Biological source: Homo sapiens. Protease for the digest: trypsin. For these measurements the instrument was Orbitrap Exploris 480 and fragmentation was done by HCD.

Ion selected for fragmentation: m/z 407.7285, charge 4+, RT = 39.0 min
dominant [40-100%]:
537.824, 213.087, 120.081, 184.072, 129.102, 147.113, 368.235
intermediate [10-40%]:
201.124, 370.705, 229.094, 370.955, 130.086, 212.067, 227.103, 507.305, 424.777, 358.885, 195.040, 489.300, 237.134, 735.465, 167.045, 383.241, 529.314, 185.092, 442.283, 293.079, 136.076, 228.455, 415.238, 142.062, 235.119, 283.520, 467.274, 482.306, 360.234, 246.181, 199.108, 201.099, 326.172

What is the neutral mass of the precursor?
With 1.00728 as the proton mass, (m/z − 1.00728) × 4 = 1626.885 Da.

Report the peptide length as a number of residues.
Length: 14 residues.

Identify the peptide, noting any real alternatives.
#1 NNPDIPELHRPVVK 99%

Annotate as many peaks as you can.
129.10 [y_1-H2O+] | 130.09 [y_1-NH3+] | 147.11 [y_1+] | 185.09 [int PD-CO] | 199.11 [int PE-CO] | 201.10 [a_2+] | 212.07 [b_2-NH3+] | 213.09 [int PD] | 227.10 [int PE] | 229.09 [b_2+] | 246.18 [y_2+] | 283.52 [y_7+++] | 326.17 [int PDI] | 358.89 [y_9+++] | 368.24 [y_6++] | 424.78 [y_7++] | 467.27 [y_12+++] | 489.30 [y_8++] | 529.31 [y_9-NH3++] | 537.82 [y_9++] | 735.47 [y_6+]

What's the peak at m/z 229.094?
m/z 229.094: b_2+, the first 2 residues (NN), charge 1+.

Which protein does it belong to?
ATP-dependent DNA helicase DDX31 (DDX31, Q9H8H2), residues 207 to 220.